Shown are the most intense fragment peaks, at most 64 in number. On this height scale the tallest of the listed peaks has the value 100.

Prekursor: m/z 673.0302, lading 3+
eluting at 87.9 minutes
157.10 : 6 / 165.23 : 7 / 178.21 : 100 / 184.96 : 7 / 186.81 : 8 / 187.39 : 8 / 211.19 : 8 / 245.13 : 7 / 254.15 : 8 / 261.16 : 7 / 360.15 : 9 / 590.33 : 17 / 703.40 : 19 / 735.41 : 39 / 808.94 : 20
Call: GLTEFPADLQK(+114.04)LTSNLR (0.90)
Mods: a diglycine remnant of ubiquitin on K11; Elemental formula: C88H145N25O29; Theoretical neutral mass: 2016.0640 Da; Matched intensity: 38%; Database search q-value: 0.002; Measured neutral mass: 2016.069 Da; Order not shown by the fragments: G1-E4, P6-K11, T13-R17
Peak identities: b3-H2O at 254.15 | y5 at 590.33 | y6 at 703.40 | y12++ at 735.41 | y13++ at 808.94

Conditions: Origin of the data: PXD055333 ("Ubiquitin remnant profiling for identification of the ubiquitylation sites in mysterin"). organism=Homo sapiens. Experimental condition: strain: HEK293T; material: cells; genotype: mysterin wild type overexpression; extract: K-ε-GG ubiquitin remnant peptide enrichment. Digestion protease: trypsin. MS/MS on Orbitrap Fusion Lumos, fragmentation by HCD.